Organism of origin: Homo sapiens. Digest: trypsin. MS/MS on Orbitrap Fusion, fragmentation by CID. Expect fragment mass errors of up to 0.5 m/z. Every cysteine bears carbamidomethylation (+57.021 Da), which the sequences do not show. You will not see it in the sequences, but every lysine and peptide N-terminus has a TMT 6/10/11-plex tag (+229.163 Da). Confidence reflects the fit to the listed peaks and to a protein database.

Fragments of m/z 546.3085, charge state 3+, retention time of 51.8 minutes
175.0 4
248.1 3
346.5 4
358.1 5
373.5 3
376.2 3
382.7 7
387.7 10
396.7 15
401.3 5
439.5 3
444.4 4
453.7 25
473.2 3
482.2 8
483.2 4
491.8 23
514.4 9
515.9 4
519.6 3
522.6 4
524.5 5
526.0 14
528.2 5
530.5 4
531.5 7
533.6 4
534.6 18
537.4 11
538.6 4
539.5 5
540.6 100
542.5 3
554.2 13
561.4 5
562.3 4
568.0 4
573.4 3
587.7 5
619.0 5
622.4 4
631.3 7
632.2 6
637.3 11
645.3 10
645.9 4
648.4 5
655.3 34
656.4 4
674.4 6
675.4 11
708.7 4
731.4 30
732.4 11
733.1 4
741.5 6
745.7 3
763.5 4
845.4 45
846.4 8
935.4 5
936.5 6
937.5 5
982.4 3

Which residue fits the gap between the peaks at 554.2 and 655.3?
The peaks are 101.1 apart, matching threonine (T) with residue mass 101.0.

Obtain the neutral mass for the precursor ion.
1635.904 Da, the result of (m/z minus 1.00728) times 3.

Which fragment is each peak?
175.0 (y1 +R), 401.3 (y3 +LL), 514.4 (y4 +L), 674.4 (y5 +C), 731.4 (y6 +G), 845.4 (y7 +N), 982.4 (y8 +H), 491.8 (y8++), 542.5 (y9++ +T), 358.1 (b2 +GA), 554.2 (b4 +PV), 655.3 (b5 +T), 396.7 (b6++ +H), 453.7 (b7++ +N), 482.2 (b8++ +G), 619.0 (b10++ +CL), 675.4 (b11++ +L), 637.3 (b5-H2O), 387.7 (b6-H2O++), 540.6 (prec-H2O+++), 732.4 (y6 isotope), 846.4 (y7 isotope)

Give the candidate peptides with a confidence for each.
1) GAPVTHNGCLLLR, 99%

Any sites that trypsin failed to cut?
The peptide contains none.

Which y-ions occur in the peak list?
y1, y3, y4, y5, y6, y7, y8 and y9.

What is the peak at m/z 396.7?
mz=396.7; ion=b6++; description=the first 6 residues (GAPVTH), charge 2+